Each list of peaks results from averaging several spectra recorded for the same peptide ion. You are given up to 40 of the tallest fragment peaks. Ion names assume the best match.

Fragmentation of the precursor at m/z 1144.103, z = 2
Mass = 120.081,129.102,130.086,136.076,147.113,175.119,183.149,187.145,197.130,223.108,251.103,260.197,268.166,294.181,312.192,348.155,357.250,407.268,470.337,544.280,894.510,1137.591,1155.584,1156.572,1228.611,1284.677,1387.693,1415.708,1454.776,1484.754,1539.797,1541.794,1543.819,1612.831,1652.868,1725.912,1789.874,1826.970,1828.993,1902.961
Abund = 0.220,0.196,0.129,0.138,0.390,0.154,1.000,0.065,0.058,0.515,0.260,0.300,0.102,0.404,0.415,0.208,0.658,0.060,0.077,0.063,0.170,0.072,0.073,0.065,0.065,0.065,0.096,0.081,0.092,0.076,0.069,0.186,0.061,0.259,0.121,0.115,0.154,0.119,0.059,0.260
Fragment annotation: 147.113 -> y1 +K, 260.197 -> y2 +L, 357.250 -> y3 +P, 470.337 -> y4 +L, 1137.591 -> y10, 1284.677 -> y11 +F, 1454.776 -> y13 +GL, 1541.794 -> y14 +S, 1612.831 -> y15 +A, 1725.912 -> y16 +I, 1826.970 -> y17 +T, 251.103 -> b2 +SY, 348.155 -> b3 +P, 129.102 -> y1-H2O, 130.086 -> y1-NH3, 544.280 -> b5-H2O, 223.108 -> a2, 294.181 -> int. PIT-H2O, 312.192 -> int. PIT, 120.081 -> imm(F), 136.076 -> imm(Y)
Sequence: SYPITIASGLFNEPASFLPLK + a sodium ion in place of a proton (+21.982 Da) (site open) (confident)

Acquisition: Material from Escherichia coli was analysed. Fragmented by HCD.